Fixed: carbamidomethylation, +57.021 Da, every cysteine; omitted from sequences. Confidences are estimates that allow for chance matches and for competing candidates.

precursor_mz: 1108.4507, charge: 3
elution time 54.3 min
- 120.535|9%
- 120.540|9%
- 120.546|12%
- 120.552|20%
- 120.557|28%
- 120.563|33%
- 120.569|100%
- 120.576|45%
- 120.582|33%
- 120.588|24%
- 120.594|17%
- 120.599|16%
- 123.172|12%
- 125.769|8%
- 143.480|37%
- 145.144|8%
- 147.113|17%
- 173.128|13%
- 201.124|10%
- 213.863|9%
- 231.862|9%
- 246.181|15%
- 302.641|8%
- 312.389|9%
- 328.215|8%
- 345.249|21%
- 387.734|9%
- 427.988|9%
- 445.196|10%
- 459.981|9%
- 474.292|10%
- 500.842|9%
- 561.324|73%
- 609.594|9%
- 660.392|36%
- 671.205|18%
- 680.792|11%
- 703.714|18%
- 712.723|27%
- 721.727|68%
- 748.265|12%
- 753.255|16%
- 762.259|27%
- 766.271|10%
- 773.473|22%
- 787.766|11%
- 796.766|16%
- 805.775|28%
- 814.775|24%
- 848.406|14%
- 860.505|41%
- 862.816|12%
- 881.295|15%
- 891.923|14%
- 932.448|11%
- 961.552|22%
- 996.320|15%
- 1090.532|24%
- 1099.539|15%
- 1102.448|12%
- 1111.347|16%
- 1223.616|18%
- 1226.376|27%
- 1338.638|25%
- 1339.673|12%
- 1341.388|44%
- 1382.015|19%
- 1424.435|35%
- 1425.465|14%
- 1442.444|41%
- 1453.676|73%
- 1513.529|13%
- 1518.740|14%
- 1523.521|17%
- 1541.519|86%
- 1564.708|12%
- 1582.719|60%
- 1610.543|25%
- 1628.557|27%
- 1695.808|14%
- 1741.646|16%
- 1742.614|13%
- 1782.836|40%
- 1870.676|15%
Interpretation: RSDDM(diox)EDDDDDTVSLEDDDM(ox)TSLVSEVVK, high, 85%
Modifications: dioxidation on M5 and oxidation on M20 | Intensity explained: 64% | Cleavages seen: 22 of 28 | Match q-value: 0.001 | Protein: Condensin complex subunit 1 (dpy-28, Q9U2M1) | Location: 610-638 | Species: Caenorhabditis elegans | Measured neutral mass: 3322.330 Da | Residues whose order the peaks leave open: R1-E6, D19-M20
Fragment assignments: 147.113 (y1) | 173.128 (y3++) | 201.124 (int TV) | 246.181 (y2) | 345.249 (y3) | 445.196 (int SLED) | 474.292 (y4) | 561.324 (y5) | 660.392 (y6) | 671.205 (b11++) | 712.723 (b12-H2O++) | 721.727 (b12++) | 762.259 (b13-H2O++) | 766.271 (b6) | 773.473 (y7) | 805.775 (b14-H2O++) | 814.775 (b14++) | 848.406 (y15++) | 860.505 (y8) | 881.295 (b7) | 891.923 (y16++) | 932.448 (y17-H2O++) | 961.552 (y9) | 996.320 (b8) | 1102.448 (p-H2O+++) | 1111.347 (b9) | 1223.616 (y11) | 1226.376 (b10) | 1338.638 (y12) | 1341.388 (b11) | 1382.015 (b24++) | 1424.435 (b12-H2O) | 1442.444 (b12) | 1453.676 (y13) | 1513.529 (a13) | 1523.521 (b13-H2O) | 1541.519 (b13) | 1564.708 (y14-H2O) | 1582.719 (y14) | 1610.543 (b14-H2O) | 1628.557 (b14) | 1695.808 (y15) | 1741.646 (b15) | 1782.836 (y16) | 1870.676 (b16)

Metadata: Material from Caenorhabditis elegans was analysed. Sample details: treatment: BS3 cross-linking; dose: 0.5 mM BS3; extract: in-gel trypsin digest of cross-linked bands. Proteolysis: trypsin. Acquisition instrument: Orbitrap Ascend.